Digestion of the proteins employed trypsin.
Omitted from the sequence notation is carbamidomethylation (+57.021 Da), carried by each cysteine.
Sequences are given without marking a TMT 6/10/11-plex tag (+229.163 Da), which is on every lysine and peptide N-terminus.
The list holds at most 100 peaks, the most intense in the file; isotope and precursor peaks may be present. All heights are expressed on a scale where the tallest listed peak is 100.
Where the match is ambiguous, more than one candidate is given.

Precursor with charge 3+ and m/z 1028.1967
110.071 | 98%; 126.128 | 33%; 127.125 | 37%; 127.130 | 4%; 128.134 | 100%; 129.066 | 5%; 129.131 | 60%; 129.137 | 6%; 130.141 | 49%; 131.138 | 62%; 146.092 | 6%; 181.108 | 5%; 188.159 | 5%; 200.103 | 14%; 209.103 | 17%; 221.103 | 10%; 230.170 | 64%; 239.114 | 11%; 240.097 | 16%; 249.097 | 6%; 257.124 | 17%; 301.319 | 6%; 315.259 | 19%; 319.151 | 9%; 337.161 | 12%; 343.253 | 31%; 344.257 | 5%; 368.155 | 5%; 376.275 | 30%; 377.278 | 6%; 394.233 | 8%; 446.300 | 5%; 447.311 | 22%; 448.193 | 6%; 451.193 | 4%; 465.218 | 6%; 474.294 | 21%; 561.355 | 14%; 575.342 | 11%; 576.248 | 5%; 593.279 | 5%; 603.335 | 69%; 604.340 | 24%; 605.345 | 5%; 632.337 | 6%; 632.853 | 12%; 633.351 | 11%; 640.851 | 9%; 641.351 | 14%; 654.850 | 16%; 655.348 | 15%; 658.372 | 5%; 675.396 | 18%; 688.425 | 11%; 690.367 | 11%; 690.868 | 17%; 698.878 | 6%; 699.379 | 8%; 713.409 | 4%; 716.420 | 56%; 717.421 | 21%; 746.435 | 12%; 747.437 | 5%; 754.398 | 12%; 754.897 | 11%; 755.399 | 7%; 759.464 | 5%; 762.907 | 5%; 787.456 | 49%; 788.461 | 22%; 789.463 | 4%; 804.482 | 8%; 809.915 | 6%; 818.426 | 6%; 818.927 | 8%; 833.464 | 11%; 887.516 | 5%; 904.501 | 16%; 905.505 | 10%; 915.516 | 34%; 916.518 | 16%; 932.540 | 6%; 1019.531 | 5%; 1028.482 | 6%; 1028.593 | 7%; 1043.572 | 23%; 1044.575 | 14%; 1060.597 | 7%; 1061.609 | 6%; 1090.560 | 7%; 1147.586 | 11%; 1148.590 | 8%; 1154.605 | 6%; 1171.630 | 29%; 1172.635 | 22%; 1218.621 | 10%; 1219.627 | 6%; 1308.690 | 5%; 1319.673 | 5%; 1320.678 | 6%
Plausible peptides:
1. LMEIAQQQHAQQQTAGADASANNAK	0.99
Formula: C122[13C]8H214N38[15N]2O44S
Theoretical neutral mass: 3081.5667 Da
Error: +0.5 ppm
Matched intensity: 87%
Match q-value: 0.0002
Ions assigned: y1 +K = 376.275 | y2 +A = 447.311 | y3 +N = 561.355 | y4 +N = 675.396 | y5 +A = 746.435 | y6 +S = 833.464 | y7 +A = 904.501 | y8 +D = 1019.531 | y9 +A = 1090.560 | y10 +G = 1147.586 | y11 +A = 1218.621 | y12 +T = 1319.673 | b1 +L = 343.253 | b2 +M = 474.294 | b3 +E = 603.335 | b4 +I = 716.420 | b5 +A = 787.456 | b6 +Q = 915.516 | b7 +Q = 1043.572 | b8 +Q = 1171.630 | b9 +H = 1308.690 | b9 2+ = 654.850 | b10 2+ +A = 690.367 | b11 2+ +Q = 754.398 | b12 2+ +Q = 818.426 | y4-NH3 = 658.372 | b8-NH3 = 1154.605 | b12-NH3 2+ = 809.915 | a1 = 315.259 | a2 = 446.300 | a3 = 575.342 | a4 = 688.425 | a5 = 759.464 | a6 = 887.516 | internal AG = 129.066 | internal HA-CO = 181.108 | internal AQ = 200.103 | internal HA = 209.103 | internal QQ = 257.124 | internal QHA = 337.161 | internal QQHA = 465.218 | imm. H = 110.071 | cleaved tag = 230.170 | reporter ion = 126.128 | reporter ion = 127.125 | reporter ion = 127.130 | reporter ion = 128.134 | reporter ion = 129.131 | reporter ion = 129.137 | reporter ion = 130.141 | reporter ion = 131.138 | b1 13C = 344.257 | y1 13C = 377.278 | b3 13C = 604.340 | b3 13C2 = 605.345 | b9 2+ 13C = 655.348 | b10 2+ 13C = 690.868 | b4 13C = 717.421 | y5 13C = 747.437 | b11 2+ 13C = 754.897 | b11 2+ 13C2 = 755.399 | b5 13C = 788.461 | b5 13C2 = 789.463 | b12 2+ 13C = 818.927 | y7 13C = 905.505 | b6 13C = 916.518 | b7 13C = 1044.575 | y10 13C = 1148.590 | b8 13C = 1172.635 | y11 13C = 1219.627 | y12 13C = 1320.678